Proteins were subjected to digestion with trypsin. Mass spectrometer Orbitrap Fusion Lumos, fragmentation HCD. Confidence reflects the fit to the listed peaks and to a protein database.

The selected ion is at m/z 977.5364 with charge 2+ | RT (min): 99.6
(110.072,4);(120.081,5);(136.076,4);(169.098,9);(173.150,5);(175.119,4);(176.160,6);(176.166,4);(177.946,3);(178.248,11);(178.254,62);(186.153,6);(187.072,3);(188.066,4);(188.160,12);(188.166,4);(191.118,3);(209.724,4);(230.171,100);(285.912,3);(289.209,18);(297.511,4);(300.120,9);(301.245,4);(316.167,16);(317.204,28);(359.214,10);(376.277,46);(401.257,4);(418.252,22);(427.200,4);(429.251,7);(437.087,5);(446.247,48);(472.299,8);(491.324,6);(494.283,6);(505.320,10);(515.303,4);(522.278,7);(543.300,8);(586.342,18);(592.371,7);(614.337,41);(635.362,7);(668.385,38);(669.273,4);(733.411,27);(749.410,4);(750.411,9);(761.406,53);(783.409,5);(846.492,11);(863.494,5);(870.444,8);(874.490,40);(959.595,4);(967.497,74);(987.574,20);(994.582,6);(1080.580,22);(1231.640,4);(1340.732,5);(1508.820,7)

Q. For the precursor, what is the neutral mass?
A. In daltons, 1953.058, from (m/z − 1.00728) × 2.

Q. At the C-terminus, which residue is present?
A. That is lysine (K).

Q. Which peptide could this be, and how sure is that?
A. [TMT6plex]-SEPAFLLPSDYEK[TMT6plex]
How sure: 0.99
Competing matches: -

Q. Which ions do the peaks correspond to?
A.
- 230.171: whole tag
- 967.497: y6
- 761.406: b5
- 446.247: b2
- 376.277: y1
- 614.337: b4
- 874.490: b6
- 668.385: y3
- 317.204: b1
- 733.411: a5
- 418.252: a2
- 1080.580: y7
- 987.574: b7
- 586.342: a4
- 289.209: a1
- 316.167: int PAF
- 846.492: a6
- 505.320: y2
- 300.120: int PSD
- 169.098: int PA
- 870.444: y5
- 543.300: b3
- 429.251: int PAFL
- 1508.820: y11
- 120.081: F immonium
- 783.409: y4
- 1340.732: y9
- 515.303: a3
- 136.076: Y immonium

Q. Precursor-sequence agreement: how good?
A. Theoretical m/z = 977.5323, thus error = +4.2 ppm.

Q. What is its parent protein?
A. ABC transporter related (Dhaf_4465, B8FVR6), residues 407 to 419.